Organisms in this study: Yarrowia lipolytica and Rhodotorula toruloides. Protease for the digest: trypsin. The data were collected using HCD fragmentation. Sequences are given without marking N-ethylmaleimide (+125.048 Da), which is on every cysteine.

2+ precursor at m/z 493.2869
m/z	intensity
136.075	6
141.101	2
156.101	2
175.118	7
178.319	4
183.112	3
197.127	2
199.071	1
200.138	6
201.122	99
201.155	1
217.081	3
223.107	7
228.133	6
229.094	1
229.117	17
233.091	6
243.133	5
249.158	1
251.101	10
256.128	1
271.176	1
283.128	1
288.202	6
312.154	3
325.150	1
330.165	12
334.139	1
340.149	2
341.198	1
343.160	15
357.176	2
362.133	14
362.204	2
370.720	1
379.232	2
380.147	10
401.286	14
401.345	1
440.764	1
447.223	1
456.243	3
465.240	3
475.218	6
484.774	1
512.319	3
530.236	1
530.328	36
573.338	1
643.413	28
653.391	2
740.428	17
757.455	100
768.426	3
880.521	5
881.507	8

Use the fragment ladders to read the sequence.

The neutral mass calculated from the precursor m/z 493.2869 and charge 2+ is 984.559 Da.

y series, read from the C-terminus, starting from water plus a proton (19.018):
y1 175.118: +156.100 = R
y2 288.202: +113.084 = L/I
y3 401.286: +113.084 = L/I
y4 530.328: +129.042 = E
y5 643.413: +113.085 = L/I
y6 757.455: +114.042 = N
Last y ion to MH+: 228.11 = a mass that would fit D + L/I, or E + V, or M + P

b ladder from the N-terminus, baseline proton = 1.007:
b2 229.117: +228.110 = a mass that would fit D + L/I, or E + V, or M + P
b3 343.160: +114.043 = N
b4 456.243: +113.083 = L/I

Reading, N- to C-terminus: (228.110 Da)NLELLR (unresolved stretches are given as masses). Leu and Ile weigh the same, so both are written L.

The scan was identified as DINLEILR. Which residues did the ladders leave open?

Gap 228.110 -> DI (228.111)
Total: 984.560 Da calculated, 984.559 Da from the precursor.

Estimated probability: 99%
Assigned peaks: y1 = 175.118 | y2 = 288.202 | y3 = 401.286 | y4 = 530.328 | y5 = 643.413 | y6 = 757.455 | y6 2+ = 379.232 | b2 = 229.117 | b3 = 343.160 | b4 = 456.243 | y2-NH3 = 271.176 | y4-H2O = 512.319 | y6-NH3 = 740.428 | y6-NH3 2+ = 370.720 | b3-H2O = 325.150 | a2 = 201.122 | p-NH3 2+ = 484.774 | int. IN-CO = 200.138 | int. IN = 228.133 | int. LE = 243.133 | int. NLE = 357.176